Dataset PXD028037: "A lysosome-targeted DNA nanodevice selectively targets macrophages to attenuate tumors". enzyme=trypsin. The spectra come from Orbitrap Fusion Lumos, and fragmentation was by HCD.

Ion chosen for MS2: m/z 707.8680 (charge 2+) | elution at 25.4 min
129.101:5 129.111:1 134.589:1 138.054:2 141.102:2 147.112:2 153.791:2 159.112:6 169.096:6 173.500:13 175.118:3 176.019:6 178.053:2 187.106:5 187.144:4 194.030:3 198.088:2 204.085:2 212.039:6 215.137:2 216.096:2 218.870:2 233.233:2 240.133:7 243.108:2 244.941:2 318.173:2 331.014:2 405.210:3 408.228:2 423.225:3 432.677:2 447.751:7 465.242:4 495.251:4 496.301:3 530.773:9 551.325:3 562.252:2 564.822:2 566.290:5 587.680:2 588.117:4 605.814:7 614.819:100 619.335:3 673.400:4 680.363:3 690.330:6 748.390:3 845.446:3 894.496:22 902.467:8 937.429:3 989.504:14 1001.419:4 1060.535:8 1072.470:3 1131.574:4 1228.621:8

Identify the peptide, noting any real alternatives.
SVPAASGGDKEAVAR, probability 0.99

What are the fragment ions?
a2 (159.112); b2-H2O (169.096); y1 (175.118); b2 (187.106); internal-ASG-H2O (198.088); internal-ASG (216.096); internal-PAA (240.133); b5-H2O (408.228); y8++ (423.225); y10++ (495.251); y11++ (530.773); y12++ (566.290); y13-H2O++ (605.814); y13++ (614.819); y6 (673.400); y8 (845.446); y9 (902.467); y10 (989.504); y11 (1060.535); y12 (1131.574); y13 (1228.621)

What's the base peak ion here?
For m/z 614.819, the assignment is y13++: the last 13 residues (PAASGGDKEAVAR), charge 2+.

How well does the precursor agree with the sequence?
Theoretical m/z = 707.8679, thus error = +0.2 ppm.

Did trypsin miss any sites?
The peptide has 1, after K10.

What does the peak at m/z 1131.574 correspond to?
mz=1131.574; ion=y12; description=the last 12 residues (AASGGDKEAVAR), charge 1+